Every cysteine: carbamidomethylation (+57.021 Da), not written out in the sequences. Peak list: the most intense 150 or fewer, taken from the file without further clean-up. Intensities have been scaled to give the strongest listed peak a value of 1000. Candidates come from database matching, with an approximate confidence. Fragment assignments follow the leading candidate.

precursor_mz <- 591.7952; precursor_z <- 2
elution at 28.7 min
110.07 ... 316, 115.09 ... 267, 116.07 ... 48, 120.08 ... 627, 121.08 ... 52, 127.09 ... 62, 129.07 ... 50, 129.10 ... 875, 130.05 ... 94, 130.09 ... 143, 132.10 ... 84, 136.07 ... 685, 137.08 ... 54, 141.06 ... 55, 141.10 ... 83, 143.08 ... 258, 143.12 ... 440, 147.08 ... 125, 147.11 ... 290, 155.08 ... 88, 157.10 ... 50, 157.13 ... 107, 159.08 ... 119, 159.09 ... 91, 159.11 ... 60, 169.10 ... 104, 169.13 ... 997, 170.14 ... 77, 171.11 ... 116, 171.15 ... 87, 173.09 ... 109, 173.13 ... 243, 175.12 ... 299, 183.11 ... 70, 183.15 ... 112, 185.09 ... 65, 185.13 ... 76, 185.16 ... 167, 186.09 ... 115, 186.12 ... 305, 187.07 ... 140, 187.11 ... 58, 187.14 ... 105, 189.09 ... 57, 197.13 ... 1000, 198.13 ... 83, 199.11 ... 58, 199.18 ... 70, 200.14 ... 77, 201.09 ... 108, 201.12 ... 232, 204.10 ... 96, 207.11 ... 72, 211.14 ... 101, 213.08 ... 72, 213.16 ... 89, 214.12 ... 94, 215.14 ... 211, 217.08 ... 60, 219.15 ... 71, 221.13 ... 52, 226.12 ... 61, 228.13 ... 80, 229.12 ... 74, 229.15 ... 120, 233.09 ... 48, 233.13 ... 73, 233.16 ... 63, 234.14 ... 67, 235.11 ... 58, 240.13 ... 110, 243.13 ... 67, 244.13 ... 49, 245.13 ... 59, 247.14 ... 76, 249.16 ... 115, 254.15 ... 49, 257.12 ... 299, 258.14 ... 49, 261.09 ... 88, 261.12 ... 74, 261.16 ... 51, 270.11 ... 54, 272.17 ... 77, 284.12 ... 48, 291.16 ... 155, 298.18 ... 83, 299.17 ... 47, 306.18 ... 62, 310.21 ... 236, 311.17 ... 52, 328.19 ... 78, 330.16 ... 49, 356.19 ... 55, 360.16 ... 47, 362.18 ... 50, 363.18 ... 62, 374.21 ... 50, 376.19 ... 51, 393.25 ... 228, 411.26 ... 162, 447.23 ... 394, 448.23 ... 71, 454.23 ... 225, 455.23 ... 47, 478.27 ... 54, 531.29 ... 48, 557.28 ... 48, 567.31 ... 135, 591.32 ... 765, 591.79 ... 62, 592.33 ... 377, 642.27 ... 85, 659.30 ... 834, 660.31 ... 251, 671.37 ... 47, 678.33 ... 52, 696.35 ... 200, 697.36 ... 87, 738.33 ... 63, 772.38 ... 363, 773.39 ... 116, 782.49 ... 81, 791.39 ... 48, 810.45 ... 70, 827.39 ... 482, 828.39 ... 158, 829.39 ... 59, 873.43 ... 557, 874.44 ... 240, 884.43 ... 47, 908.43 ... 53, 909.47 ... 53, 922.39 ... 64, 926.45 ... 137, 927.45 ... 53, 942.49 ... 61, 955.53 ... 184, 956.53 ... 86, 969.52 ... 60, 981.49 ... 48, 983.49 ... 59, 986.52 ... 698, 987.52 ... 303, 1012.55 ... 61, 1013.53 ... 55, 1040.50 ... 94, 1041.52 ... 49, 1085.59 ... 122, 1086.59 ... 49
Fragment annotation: 147.11 is y_1 +K | 234.14 is y_2 +S | 291.16 is y_3 +G | 454.23 is y_4 +Y | 567.31 is y_5 +I | 696.35 is y_6 +E | 827.39 is y_7 +M | 926.45 is y_8 +V | 1040.50 is y_9 +N | 143.08 is b_2 +AA | 257.12 is b_3 +N | 356.19 is b_4 +V | 129.10 is y_1-H2O | 130.09 is y_1-NH3 | 115.09 is a_2 | 328.19 is a_4 | 591.79 is precursor++ | 136.07 is immonium Y | 137.08 is immonium Y 13C | 455.23 is y_4 13C | 697.36 is y_6 13C | 828.39 is y_7 13C | 829.39 is y_7 13C2 | 927.45 is y_8 13C
First choice: AANVMEIYGSK [secure]
Mods: none | Elemental formula: C51H83N13O17S | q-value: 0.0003

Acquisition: Recorded for this sample: organism: human gut metagenome; material: feces (ex vivo cultured gut microbiota). The proteins underwent trypsin digestion. Spectra from Orbitrap Exploris 480, fragmentation method HCD.